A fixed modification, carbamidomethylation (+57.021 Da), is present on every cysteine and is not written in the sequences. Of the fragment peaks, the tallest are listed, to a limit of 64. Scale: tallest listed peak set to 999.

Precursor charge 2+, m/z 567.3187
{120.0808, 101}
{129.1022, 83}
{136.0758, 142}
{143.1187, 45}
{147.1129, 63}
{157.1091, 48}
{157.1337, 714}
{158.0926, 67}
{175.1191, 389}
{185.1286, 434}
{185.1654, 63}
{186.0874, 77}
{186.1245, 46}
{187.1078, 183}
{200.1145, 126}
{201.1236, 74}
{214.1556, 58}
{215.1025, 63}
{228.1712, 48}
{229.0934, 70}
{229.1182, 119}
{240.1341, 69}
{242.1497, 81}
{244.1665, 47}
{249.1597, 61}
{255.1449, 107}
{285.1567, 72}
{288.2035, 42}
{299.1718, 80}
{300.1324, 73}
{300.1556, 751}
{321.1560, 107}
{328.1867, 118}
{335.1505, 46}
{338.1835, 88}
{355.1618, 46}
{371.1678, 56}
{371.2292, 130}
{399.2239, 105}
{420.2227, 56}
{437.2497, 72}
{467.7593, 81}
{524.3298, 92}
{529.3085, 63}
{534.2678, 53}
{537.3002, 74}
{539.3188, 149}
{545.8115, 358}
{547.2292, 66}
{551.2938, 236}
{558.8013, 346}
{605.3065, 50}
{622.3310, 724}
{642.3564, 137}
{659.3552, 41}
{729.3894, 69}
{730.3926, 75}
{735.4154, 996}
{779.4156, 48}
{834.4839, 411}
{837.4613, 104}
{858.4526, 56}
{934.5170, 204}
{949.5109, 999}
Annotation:
m/z 175.1191: y(1)
m/z 338.1835: y(2)
m/z 437.2497: y(3)
m/z 551.2938: y(4)
m/z 622.3310: y(5)
m/z 735.4154: y(6)
m/z 834.4839: y(7)
m/z 949.5109: y(8)
m/z 185.1286: b(2)
m/z 300.1556: b(3)
m/z 399.2239: b(4)
m/z 157.1091: y(1)-H2O
m/z 158.0926: y(1)-NH3
m/z 321.1560: y(2)-NH3
m/z 420.2227: y(3)-NH3
m/z 534.2678: y(4)-NH3
m/z 605.3065: y(5)-NH3
m/z 157.1337: a(2)
m/z 371.2292: a(4)
m/z 558.8013: precursor-NH3²⁺
m/z 186.0874: internal AN
m/z 187.1078: internal DV-CO
m/z 201.1236: internal LD-CO
m/z 215.1025: internal DV
m/z 229.1182: internal LD
m/z 285.1567: internal ANV
m/z 299.1718: internal LAN
m/z 328.1867: internal LDV
m/z 136.0758: immonium Y
Peptide call: ALDVLANVYR - 0.99
PTMs: none
Elemental formula: C51H84N14O15
Monoisotopic mass: 1132.6241 Da
Matched intensity: 72%
Bonds covered: 8 of 9
From protein: Transportin-1 (TNPO1, Q92973)
Protein positions: 390-399
Precursor neutral mass: 1132.623 Da

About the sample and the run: Sample source (organism): Homo sapiens. Sample conditions: clinical group: histologically normal; time: adult; material: monocytes; extract: basic reversed-phase peptide fractionation; method: basic reversed-phase fractionation, LTQ Orbitrap Elite; fraction: 02. Method used for fragmentation: HCD.